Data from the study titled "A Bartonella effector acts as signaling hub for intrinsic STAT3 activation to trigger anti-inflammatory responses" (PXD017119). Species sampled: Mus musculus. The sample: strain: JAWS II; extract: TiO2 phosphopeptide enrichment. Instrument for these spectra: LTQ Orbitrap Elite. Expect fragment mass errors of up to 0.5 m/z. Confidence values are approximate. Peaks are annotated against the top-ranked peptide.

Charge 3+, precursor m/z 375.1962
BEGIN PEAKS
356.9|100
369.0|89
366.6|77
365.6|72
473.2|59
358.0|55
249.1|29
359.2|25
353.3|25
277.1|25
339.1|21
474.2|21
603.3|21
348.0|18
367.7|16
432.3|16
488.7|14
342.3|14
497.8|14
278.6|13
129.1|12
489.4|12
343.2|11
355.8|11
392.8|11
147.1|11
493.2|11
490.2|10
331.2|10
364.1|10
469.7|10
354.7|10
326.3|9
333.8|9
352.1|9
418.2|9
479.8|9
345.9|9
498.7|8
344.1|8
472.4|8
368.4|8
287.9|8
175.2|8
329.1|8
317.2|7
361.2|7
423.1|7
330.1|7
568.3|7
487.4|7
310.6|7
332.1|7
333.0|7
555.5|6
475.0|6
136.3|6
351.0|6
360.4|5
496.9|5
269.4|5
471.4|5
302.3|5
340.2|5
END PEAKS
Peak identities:
y1	147.1
y3	317.2
b6 2+	353.3
precursor-H2O 3+	369.0
y4	418.2
b8 2+	432.3
b9 2+	488.7
y9 2+	493.2
y5	555.5
b5	568.3
Peptide: HAEMVHTGLK isolated at M+1
Estimated confidence: 0.75
Alternatives: SLLTGPS[+79.9663]QLK, probability 0.15
Observed mass: 1122.567 Da (M+1 peak)